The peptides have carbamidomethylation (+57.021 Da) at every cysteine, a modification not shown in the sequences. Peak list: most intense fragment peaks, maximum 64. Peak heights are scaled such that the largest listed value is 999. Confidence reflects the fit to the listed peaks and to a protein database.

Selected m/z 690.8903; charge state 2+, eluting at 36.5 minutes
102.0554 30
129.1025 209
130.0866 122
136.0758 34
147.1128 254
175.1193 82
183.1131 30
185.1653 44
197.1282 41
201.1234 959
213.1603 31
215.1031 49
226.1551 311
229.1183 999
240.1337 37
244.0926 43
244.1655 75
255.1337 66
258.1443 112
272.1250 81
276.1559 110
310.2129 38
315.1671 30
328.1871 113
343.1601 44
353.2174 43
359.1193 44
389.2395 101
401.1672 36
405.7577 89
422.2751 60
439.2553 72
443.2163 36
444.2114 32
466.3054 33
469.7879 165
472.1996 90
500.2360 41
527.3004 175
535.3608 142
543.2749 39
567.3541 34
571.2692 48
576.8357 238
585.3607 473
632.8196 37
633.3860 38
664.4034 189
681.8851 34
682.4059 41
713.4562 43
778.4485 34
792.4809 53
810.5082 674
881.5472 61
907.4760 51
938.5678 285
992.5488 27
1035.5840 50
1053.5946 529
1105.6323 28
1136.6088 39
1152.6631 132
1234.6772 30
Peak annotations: {"147.11": "y1 +K", "276.16": "y2 +E", "389.24": "y3 +L", "585.36": "y5 +PV", "713.46": "y6 +K", "810.51": "y7 +P", "405.76": "y7^2", "881.55": "y8 +A", "938.57": "y9 +G", "469.79": "y9^2", "1053.59": "y10 +D", "527.30": "y10^2", "1152.66": "y11 +V", "576.84": "y11^2", "229.12": "b2 +DL", "328.19": "b3 +V", "443.22": "b4 +D", "500.24": "b5 +G", "571.27": "b6 +A", "992.55": "b10", "1105.63": "b11 +L", "1234.68": "b12 +E", "129.10": "y1-H2O", "130.09": "y1-NH3", "258.14": "y2-H2O", "567.35": "y5-H2O", "1035.58": "y10-H2O", "201.12": "a2", "543.27": "a6", "681.89": "precursor-H2O^2", "185.17": "int(LV-CO)", "197.13": "int(PV)", "213.16": "int(LV)", "215.10": "int(VD)", "226.16": "int(PK)", "244.09": "int(DGA)", "272.13": "int(VDG)", "310.21": "int(PVL)", "343.16": "int(VDGA)", "422.28": "int(PKPV)", "439.26": "int(PVLE)", "535.36": "int(PKPVL)", "664.40": "int(PKPVLE)", "102.06": "immonium E"}
Match: DLVDGAPKPVLEK
Est. probability: 99%
PTMs: none; Chemical formula: C62H105N15O20; Bonds covered: 10 of 12; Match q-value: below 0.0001; Source protein: Large ribosomal subunit protein bL12 (rplL, Q0RRT2); Residues: 95-107; Order not shown by the fragments: D1-L2, P9-V10

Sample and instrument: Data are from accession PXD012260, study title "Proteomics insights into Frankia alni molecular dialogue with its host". Sample organism: Frankia alni ACN14a. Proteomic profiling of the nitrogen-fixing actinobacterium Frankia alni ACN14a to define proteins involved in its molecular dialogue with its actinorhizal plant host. Recorded for this sample: strain: ACN14a. Enzyme: trypsin. Instrument | Q Exactive.